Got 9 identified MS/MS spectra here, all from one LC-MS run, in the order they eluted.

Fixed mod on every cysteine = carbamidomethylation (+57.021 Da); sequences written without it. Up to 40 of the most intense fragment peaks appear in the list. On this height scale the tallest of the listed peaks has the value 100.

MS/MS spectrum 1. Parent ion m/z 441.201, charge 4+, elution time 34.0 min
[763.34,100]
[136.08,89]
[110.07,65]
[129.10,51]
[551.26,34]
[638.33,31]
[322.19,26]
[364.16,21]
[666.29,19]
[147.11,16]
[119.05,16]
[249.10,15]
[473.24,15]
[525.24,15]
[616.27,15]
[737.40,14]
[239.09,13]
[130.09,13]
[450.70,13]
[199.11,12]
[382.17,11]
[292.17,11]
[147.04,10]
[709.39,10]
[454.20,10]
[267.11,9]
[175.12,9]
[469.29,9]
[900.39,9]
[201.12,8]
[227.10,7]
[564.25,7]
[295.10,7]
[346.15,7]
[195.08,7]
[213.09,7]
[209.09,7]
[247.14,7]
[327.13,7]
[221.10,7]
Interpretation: YKQTDPEHPDNDRF - probable, 90%
Modifications: none
Cleavages seen: 6 of 13
Measured neutral mass: 1760.775 Da
Residues the ladder does not order: Y1-K2, Q3-E7, N11-D12, R13-F14
Peak assignments: {"322.19": "y2", "551.26": "y4", "666.29": "y5", "763.34": "y6", "382.17": "y6 2+", "900.39": "y7", "450.70": "y7 2+", "292.17": "b2", "199.11": "int. PE-CO", "209.09": "int. PE-H2O", "213.09": "int. DP", "227.10": "int. PE", "249.10": "int. EH-H2O", "267.11": "int. EH", "327.13": "int. PDN", "346.15": "int. PEH-H2O", "364.16": "int. PEH", "473.24": "int. KQTD", "110.07": "immonium H", "136.08": "immonium Y"}

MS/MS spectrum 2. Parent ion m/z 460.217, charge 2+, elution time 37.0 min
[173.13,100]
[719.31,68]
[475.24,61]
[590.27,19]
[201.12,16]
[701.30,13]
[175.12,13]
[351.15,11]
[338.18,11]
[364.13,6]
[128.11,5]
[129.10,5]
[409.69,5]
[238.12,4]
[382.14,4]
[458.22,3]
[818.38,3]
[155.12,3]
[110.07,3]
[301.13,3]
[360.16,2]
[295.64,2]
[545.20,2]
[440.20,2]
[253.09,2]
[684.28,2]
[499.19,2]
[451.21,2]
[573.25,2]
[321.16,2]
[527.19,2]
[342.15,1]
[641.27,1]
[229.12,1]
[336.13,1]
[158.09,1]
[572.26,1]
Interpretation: TVEDHYR - confident, 99%
Modifications: none
Cleavages seen: 6 of 6
Measured neutral mass: 918.419 Da
Residues the ladder does not order: none
Peak assignments: {"175.12": "y1", "338.18": "y2", "475.24": "y3", "590.27": "y4", "295.64": "y4 2+", "719.31": "y5", "360.16": "y5 2+", "818.38": "y6", "409.69": "y6 2+", "201.12": "b2", "158.09": "y1-NH3", "321.16": "y2-NH3", "458.22": "y3-NH3", "572.26": "y4-H2O", "573.25": "y4-NH3", "701.30": "y5-H2O", "351.15": "y5-H2O 2+", "173.13": "a2", "451.21": "precursor-H2O 2+", "229.12": "int. VE", "253.09": "int. DH", "301.13": "int. HY", "364.13": "int. EDH-H2O", "382.14": "int. EDH", "545.20": "int. EDHY", "110.07": "immonium H"}

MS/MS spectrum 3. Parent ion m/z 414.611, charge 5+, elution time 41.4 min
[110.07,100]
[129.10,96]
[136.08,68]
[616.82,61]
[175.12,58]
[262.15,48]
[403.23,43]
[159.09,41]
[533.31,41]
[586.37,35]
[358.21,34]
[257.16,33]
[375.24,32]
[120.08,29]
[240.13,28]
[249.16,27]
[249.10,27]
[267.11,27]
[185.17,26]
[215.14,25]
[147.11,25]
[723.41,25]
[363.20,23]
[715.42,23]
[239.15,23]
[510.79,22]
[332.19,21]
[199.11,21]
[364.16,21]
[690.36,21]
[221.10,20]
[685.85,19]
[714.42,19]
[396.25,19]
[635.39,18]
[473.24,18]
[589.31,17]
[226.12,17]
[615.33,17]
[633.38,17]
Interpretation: KQTDPEHPDNDRFILSR picked at isotope +1 - probable, 90%
Modifications: none
Cleavages seen: 10 of 16
Measured neutral mass: 2068.019 Da (M+1 peak)
Residues the ladder does not order: K1-Q2, P5-H7, P8-D9, N10-D11, F13-I14
Peak assignments: {"175.12": "y1", "262.15": "y2", "375.24": "y3", "635.39": "y5", "396.25": "y6 2+", "510.79": "y8 2+", "616.82": "y10 2+", "257.16": "b2", "358.21": "b3", "473.24": "b4", "239.15": "b2-H2O", "240.13": "b2-NH3", "364.16": "int. PEH", "110.07": "immonium H", "120.08": "immonium F"}

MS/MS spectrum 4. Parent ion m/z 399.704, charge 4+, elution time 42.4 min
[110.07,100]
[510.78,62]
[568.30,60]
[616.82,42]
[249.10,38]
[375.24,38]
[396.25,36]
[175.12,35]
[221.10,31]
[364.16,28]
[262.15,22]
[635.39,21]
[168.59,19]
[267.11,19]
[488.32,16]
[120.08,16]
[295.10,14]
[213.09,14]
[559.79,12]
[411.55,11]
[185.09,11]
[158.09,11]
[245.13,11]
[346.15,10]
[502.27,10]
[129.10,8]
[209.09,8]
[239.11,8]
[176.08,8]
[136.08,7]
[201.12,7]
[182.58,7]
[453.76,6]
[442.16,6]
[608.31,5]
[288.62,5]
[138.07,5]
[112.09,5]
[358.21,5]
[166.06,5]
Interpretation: PEHPDNDRFILSR - confident, 99%
Modifications: none
Cleavages seen: 10 of 12
Measured neutral mass: 1594.787 Da
Residues the ladder does not order: P1-H3
Peak assignments: {"175.12": "y1", "262.15": "y2", "375.24": "y3", "488.32": "y4", "635.39": "y5", "396.25": "y6 2+", "453.76": "y7 2+", "510.78": "y8 2+", "568.30": "y9 2+", "616.82": "y10 2+", "411.55": "y10 3+", "364.16": "b3", "182.58": "b3 2+", "288.62": "b5 2+", "158.09": "y1-NH3", "245.13": "y2-NH3", "358.21": "y3-NH3", "502.27": "y8-NH3 2+", "559.79": "y9-NH3 2+", "608.31": "y10-NH3 2+", "209.09": "b2-H2O", "346.15": "b3-H2O", "185.09": "int. PD-CO", "201.12": "int. LS", "213.09": "int. PD", "239.11": "int. EH-CO", "249.10": "int. EH-H2O", "267.11": "int. EH", "442.16": "int. PDND", "110.07": "immonium H", "112.09": "immonium R-NH3", "120.08": "immonium F"}

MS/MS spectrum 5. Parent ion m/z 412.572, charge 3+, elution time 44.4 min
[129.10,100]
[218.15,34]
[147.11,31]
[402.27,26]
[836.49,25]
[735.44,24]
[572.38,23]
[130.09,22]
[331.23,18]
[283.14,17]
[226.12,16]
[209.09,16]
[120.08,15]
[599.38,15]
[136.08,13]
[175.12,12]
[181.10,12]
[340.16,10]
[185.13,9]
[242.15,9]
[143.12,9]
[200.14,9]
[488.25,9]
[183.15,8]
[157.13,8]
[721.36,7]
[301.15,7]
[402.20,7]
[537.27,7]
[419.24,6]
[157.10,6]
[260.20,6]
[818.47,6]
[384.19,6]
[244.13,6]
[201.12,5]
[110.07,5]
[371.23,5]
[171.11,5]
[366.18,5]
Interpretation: [Acetyl]-TQKTYGLALAK - confident, 99%
Modifications: acetylation on the N-terminus
Cleavages seen: 8 of 10
Measured neutral mass: 1234.694 Da
Residues the ladder does not order: T1-K3
Peak assignments: {"147.11": "y1", "218.15": "y2", "331.23": "y3", "402.27": "y4", "572.38": "y6", "735.44": "y7", "836.49": "y8", "721.36": "b6", "129.10": "y1-H2O", "130.09": "y1-NH3", "200.14": "y2-H2O", "201.12": "y2-NH3", "818.47": "y8-H2O", "244.13": "a2", "143.12": "int. GL-CO", "157.13": "int. LA-CO", "171.11": "int. GL", "185.13": "int. LA", "242.15": "int. GLA", "136.08": "immonium Y"}

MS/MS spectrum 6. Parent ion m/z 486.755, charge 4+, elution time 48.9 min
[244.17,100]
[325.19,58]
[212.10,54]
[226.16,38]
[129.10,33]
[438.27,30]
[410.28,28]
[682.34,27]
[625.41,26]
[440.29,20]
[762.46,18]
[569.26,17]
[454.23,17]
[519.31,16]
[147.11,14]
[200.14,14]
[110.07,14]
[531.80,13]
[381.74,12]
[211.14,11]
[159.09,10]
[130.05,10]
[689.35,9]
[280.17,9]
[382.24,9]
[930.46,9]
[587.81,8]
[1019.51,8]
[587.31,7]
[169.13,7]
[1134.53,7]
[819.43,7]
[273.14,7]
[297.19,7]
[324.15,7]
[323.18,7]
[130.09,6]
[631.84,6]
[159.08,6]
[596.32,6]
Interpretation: IPNIEDAENWHGKPVPK - confident, 98%
Modifications: none
Cleavages seen: 12 of 16
Measured neutral mass: 1942.991 Da
Residues the ladder does not order: I1-P2, N9-W10, G12-K13, P14-V15
Peak assignments: {"147.11": "y1", "244.17": "y2", "440.29": "y4", "625.41": "y6", "762.46": "y7", "381.74": "y7 2+", "531.80": "y9 2+", "596.32": "y10 2+", "631.84": "y11 2+", "689.35": "y12 2+", "211.14": "b2", "325.19": "b3", "438.27": "b4", "682.34": "b6", "129.10": "y1-H2O", "130.09": "y1-NH3", "226.16": "y2-H2O", "587.31": "y10-H2O 2+", "297.19": "a3", "410.28": "a4", "212.10": "int. PN", "323.18": "int. HGK", "324.15": "int. WH", "382.24": "int. GKPV", "454.23": "int. PNIE", "569.26": "int. PNIED", "110.07": "immonium H", "159.09": "immonium W", "587.81": "y10-H2O 2+ 13C"}

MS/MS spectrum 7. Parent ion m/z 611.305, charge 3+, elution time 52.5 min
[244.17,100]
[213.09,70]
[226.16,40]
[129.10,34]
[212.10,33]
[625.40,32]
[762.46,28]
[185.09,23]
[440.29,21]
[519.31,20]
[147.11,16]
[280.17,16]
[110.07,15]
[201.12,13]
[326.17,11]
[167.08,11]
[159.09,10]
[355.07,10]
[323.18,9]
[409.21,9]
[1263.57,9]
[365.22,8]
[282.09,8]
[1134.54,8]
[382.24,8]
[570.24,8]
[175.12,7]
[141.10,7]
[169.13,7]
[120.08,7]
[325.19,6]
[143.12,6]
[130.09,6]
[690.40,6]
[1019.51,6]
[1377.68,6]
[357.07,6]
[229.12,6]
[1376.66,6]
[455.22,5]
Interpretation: PN[Deamidated]IEDAENWHGKPVPK - confident, 98%
Modifications: deamidation on N2
Cleavages seen: 9 of 15
Measured neutral mass: 1830.893 Da
Residues the ladder does not order: P1-N2, A6-W9, G11-K12, P13-V14
Peak assignments: {"147.11": "y1", "244.17": "y2", "440.29": "y4", "625.40": "y6", "762.46": "y7", "213.09": "b2", "326.17": "b3", "455.22": "b4", "570.24": "b5", "129.10": "y1-H2O", "130.09": "y1-NH3", "226.16": "y2-H2O", "185.09": "a2", "201.12": "int. N[Deamidated]I-CO", "229.12": "int. N[Deamidated]I", "323.18": "int. HGK", "382.24": "int. GKPV", "110.07": "immonium H", "159.09": "immonium W"}

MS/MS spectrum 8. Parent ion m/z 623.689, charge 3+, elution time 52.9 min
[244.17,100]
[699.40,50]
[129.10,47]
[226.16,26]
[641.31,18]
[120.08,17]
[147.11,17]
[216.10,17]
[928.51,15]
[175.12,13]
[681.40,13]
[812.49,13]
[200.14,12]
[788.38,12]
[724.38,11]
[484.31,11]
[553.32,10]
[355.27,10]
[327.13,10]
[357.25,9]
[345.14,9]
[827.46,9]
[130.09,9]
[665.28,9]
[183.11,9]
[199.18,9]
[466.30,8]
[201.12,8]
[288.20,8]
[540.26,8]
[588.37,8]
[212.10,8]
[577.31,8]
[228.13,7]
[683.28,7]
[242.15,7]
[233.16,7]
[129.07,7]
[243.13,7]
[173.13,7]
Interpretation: KLIESQIQTNENLIPK picked at isotope +1 - probable, 90%
Modifications: none
Cleavages seen: 9 of 15
Measured neutral mass: 1868.045 Da (M+1 peak)
Residues the ladder does not order: K1-I3, S5-Q6, N10-L13
Peak assignments: {"147.11": "y1", "244.17": "y2", "357.25": "y3", "827.46": "y7", "928.51": "y8", "355.27": "b3", "484.31": "b4", "699.40": "b6", "812.49": "b7", "129.10": "y1-H2O", "130.09": "y1-NH3", "226.16": "y2-H2O", "466.30": "b4-H2O", "681.40": "b6-H2O", "200.14": "int. NL-CO", "216.10": "int. SQ", "228.13": "int. NL", "242.15": "int. QI", "243.13": "int. IE", "327.13": "int. ESQ-H2O", "345.14": "int. ESQ"}

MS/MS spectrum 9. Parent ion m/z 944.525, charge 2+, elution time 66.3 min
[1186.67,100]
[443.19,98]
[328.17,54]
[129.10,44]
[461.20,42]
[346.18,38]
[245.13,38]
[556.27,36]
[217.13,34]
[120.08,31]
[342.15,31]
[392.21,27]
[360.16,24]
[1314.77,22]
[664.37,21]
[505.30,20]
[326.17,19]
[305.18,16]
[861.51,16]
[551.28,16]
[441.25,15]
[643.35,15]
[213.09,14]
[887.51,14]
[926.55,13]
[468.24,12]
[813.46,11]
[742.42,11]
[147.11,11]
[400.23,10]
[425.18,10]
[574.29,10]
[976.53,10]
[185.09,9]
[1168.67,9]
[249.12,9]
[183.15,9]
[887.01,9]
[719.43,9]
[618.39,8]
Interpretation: DPFTIKPLDAATIISSAK - confident, 99%
Modifications: none
Cleavages seen: 14 of 17
Measured neutral mass: 1887.035 Da
Residues the ladder does not order: P7-L8, S16-A17
Peak assignments: {"147.11": "y1", "305.18": "y3", "392.21": "y4", "505.30": "y5", "618.39": "y6", "719.43": "y7", "861.51": "y9", "976.53": "y10", "1186.67": "y12", "1314.77": "y13", "887.01": "y17 2+", "213.09": "b2", "360.16": "b3", "461.20": "b4", "574.29": "b5", "129.10": "y1-H2O", "342.15": "b3-H2O", "443.19": "b4-H2O", "556.27": "b5-H2O", "185.09": "a2", "217.13": "int. PF-CO", "245.13": "int. PF", "249.12": "int. FT", "326.17": "int. PLD", "328.17": "int. PFT-H2O", "346.18": "int. PFT", "468.24": "int. PLDAA", "120.08": "immonium F", "887.51": "y17 2+ 13C"}

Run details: Derived from Homo sapiens. The peptide ions were fragmented by HCD.